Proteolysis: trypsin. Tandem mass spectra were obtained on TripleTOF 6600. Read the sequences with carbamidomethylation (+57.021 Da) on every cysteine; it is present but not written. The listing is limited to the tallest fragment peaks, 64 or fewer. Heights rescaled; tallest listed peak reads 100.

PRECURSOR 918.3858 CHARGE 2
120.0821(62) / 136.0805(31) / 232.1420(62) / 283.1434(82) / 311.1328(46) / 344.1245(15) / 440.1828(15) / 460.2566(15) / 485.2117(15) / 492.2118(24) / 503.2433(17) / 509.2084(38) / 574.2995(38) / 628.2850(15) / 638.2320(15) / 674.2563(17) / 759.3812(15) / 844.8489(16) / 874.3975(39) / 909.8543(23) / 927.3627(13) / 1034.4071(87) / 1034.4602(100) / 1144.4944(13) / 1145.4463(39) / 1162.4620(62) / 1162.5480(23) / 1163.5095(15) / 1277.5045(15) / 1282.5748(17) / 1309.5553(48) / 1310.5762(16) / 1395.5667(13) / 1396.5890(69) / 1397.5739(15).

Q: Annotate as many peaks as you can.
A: 232.1420 y2 +GR | 460.2566 y4 +DI | 574.2995 y5 +N | 759.3812 y7 +NA | 874.3975 y8 +D | 1309.5553 y11 +FQC | 1396.5890 y12 +S | 844.8489 y14++ +YE | 311.1328 b2 +FY | 440.1828 b3 +E | 1144.4944 y10-H2O | 1145.4463 y10-NH3 | 509.2084 b4-H2O | 283.1434 a2 | 492.2118 internal-ESFQ | 120.0821 imm. F

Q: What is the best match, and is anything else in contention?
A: FYESFQCDNANDIGR - very strong, 99%

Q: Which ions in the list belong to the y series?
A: y2, y4, y5, y7, y8, y11, y12 and y14.

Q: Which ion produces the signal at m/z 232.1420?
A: Ion: y2. m/z: 232.1420. Corresponds to the last 2 residues (GR), charge 1+.

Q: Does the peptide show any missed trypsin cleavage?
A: There are none.